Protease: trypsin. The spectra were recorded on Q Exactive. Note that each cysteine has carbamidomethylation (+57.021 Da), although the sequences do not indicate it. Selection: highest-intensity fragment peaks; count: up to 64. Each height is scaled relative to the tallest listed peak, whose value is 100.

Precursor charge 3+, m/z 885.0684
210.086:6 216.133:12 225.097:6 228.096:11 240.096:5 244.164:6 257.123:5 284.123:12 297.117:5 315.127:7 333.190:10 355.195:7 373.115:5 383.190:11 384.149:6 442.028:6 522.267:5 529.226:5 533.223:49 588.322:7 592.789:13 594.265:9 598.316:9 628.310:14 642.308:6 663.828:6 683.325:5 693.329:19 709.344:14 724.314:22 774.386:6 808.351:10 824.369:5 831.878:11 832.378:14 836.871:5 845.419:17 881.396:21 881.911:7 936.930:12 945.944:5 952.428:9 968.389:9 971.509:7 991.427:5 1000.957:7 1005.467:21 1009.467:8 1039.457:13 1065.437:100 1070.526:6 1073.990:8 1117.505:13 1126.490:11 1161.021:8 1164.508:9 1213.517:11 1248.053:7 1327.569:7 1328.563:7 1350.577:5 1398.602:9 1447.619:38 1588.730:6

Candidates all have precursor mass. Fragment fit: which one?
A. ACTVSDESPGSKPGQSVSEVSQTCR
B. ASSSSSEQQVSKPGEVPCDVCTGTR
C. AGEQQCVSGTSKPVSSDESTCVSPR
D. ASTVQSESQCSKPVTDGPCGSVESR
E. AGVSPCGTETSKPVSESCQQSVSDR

B = ASSSSSEQQVSKPGEVPCDVCTGTR. For the b and y ions, the match counts are 3 for A, 18 for B, 0 for C, 3 for D and 1 for E.

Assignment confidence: 99%
What each peak is: 216.133 = SK internal; 228.096 = b3-H2O; 257.123 = QQ internal; 284.123 = PGE internal; 315.127 = b4-H2O; 333.190 = y3; 373.115 = PCD internal; 383.190 = PGEV internal; 533.223 = y9^2+; 594.265 = y5; 693.329 = y6; 724.314 = y13^2+; 808.351 = y7; 831.878 = y15^2+; 832.378 = y15^2+ 13C; 936.930 = y17-NH3^2+; 968.389 = y8; 991.427 = b10; 1000.957 = y18-NH3^2+; 1009.467 = y18^2+; 1065.437 = y9; 1073.990 = y19^2+; 1117.505 = y20^2+; 1164.508 = y10; 1248.053 = y23^2+; 1350.577 = y12; 1447.619 = y13; 1588.730 = b16